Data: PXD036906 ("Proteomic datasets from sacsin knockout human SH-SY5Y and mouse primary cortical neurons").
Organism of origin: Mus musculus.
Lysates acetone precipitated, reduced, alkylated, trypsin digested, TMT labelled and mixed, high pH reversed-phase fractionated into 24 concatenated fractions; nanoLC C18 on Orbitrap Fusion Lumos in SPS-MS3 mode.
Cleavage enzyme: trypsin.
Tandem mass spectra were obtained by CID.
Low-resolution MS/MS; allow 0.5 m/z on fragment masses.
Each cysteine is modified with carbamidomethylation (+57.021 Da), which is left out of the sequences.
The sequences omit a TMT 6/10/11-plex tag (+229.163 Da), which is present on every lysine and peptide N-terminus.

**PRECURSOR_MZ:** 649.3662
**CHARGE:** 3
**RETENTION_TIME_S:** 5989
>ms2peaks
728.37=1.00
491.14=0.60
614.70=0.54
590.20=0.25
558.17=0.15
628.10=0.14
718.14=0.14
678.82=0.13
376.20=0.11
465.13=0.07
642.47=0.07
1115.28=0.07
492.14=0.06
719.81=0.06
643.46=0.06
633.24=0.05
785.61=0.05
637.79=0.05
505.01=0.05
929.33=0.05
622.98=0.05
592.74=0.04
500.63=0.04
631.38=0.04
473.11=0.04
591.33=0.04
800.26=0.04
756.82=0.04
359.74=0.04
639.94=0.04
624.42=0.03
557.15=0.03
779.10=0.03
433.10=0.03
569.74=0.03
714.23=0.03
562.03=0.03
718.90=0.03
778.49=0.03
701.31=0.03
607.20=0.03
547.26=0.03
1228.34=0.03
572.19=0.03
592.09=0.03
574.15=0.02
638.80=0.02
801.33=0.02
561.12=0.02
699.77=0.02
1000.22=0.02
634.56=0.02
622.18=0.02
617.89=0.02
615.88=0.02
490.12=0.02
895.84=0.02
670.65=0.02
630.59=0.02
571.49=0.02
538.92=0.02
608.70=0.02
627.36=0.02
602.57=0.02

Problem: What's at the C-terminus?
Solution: Lysine, K.

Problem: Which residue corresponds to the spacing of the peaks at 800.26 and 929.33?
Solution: gap=129.07; residue=glutamate (E); residue mass=129.04

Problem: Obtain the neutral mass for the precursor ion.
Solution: It comes to 1945.077 Da, via (m/z − 1.00728) × 3.

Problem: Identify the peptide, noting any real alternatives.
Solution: ESQLLEADLQVDK - near certain, 99%

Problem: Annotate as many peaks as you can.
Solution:
* 376.20 = y1+
* 491.14 = y2+
* 492.14 = y2+ isotope
* 557.15 = b3-NH3+
* 558.17 = b8++
* 572.19 = y3-H2O+
* 574.15 = b3+
* 590.20 = y3+
* 591.33 = y3+ isotope
* 614.70 = b9++
* 678.82 = b10++
* 718.14 = y4+
* 728.37 = b11++
* 800.26 = b5+
* 801.33 = b5+ isotope
* 929.33 = b6+
* 1115.28 = b8+

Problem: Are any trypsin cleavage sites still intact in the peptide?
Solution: Zero.

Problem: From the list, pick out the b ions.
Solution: b3, b5, b6, b8, b9, b10 and b11.